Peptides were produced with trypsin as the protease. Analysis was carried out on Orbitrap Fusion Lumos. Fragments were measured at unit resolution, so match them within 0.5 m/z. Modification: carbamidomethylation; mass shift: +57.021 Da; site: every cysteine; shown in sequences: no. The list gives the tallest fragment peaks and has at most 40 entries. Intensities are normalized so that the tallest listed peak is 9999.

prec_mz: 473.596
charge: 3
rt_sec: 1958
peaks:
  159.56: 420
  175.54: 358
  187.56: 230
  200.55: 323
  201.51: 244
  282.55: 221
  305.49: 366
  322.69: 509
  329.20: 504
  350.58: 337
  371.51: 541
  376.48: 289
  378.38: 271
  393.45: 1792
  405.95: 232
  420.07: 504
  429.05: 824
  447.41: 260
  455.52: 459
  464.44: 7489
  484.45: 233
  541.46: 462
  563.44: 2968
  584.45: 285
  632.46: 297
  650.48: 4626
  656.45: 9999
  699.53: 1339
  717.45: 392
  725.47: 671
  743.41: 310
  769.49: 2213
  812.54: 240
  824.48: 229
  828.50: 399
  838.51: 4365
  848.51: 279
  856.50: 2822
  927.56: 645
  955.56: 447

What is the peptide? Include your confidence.
1. VRDLGDISVAAFR | confident

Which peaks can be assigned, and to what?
[(371.51, "b3"), (393.45, "y3"), (429.05, "b8++"), (447.41, "y4-NH3"), (464.44, "y4"), (484.45, "b4"), (541.46, "b5"), (563.44, "y5"), (632.46, "y6-H2O"), (650.48, "y6"), (656.45, "b6"), (769.49, "b7"), (838.51, "b8-H2O"), (856.50, "b8"), (955.56, "b9")]

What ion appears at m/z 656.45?
You are looking at b6 at m/z 656.45, which corresponds to the first 6 residues (VRDLGD), charge 1+.